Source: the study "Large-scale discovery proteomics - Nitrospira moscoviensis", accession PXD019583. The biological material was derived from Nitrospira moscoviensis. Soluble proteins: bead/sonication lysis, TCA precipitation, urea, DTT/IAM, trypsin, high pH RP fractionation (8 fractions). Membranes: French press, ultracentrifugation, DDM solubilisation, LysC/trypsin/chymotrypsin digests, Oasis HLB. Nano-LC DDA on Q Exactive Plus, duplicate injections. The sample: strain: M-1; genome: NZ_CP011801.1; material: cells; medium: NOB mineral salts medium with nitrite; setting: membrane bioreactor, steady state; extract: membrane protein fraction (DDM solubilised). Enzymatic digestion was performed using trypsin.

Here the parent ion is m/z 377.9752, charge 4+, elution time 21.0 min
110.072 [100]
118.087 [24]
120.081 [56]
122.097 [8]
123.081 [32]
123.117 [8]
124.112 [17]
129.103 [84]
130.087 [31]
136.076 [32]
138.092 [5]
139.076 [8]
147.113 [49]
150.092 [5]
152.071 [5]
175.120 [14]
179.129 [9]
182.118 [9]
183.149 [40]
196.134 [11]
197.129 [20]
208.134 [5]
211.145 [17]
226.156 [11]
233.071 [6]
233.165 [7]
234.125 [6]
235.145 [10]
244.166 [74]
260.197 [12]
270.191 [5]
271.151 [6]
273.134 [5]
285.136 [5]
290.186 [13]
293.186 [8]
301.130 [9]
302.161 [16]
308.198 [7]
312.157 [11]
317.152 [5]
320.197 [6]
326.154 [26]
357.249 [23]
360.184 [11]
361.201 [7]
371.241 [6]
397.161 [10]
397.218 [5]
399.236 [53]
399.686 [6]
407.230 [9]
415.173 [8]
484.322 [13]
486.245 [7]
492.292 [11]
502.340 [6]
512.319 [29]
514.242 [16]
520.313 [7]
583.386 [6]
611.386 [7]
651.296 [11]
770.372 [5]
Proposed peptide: HYNVHFIKLPIK (prob. 0.99)
Chemical formula: C74H113N19O15
Theoretical neutral mass: 1507.8664 Da
Bond coverage: 8 of 11
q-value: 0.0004
Organism: Nitrospira moscoviensis
Observed mass: 1507.872 Da
Fragment matches:
110.072 [100] "imm. H"
118.087 [24] "none"
120.081 [56] "imm. F"
122.097 [8] "none"
123.081 [32] "none"
123.117 [8] "none"
124.112 [17] "none"
129.103 [84] "y1-H2O"
130.087 [31] "y1-NH3"
136.076 [32] "imm. Y"
138.092 [5] "none"
139.076 [8] "none"
147.113 [49] "y1"
150.092 [5] "none"
152.071 [5] "none"
175.120 [14] "none"
179.129 [9] "y3++"
182.118 [9] "none"
183.149 [40] "none"
196.134 [11] "none"
197.129 [20] "none"
208.134 [5] "none"
211.145 [17] "none"
226.156 [11] "none"
233.071 [6] "none"
233.165 [7] "none"
234.125 [6] "none"
235.145 [10] "none"
244.166 [74] "none"
260.197 [12] "y2"
270.191 [5] "none"
271.151 [6] "none"
273.134 [5] "a2"
285.136 [5] "none"
290.186 [13] "none"
293.186 [8] "none"
301.130 [9] "b2"
302.161 [16] "none"
308.198 [7] "none"
312.157 [11] "none"
317.152 [5] "b5-H2O++"
320.197 [6] "none"
326.154 [26] "b5++"
357.249 [23] "y3"
360.184 [11] "none"
361.201 [7] "none"
371.241 [6] "none"
397.161 [10] "b3-H2O"
397.218 [5] "none"
399.236 [53] "none"
399.686 [6] "b6++"
407.230 [9] "none"
415.173 [8] "b3"
484.322 [13] "none"
486.245 [7] "a4"
492.292 [11] "none"
502.340 [6] "int. FIKL"
512.319 [29] "none"
514.242 [16] "b4"
520.313 [7] "none"
583.386 [6] "none"
611.386 [7] "none"
651.296 [11] "b5"
770.372 [5] "none"
Probably co-isolated: RIEIVLYPK, charge 3, m/z 377.57; its peaks: 244.17 is y2, 270.19 is b2, 399.24 is b3, 407.23 is y3, 512.32 is b4, 520.31 is y4, 611.39 is b5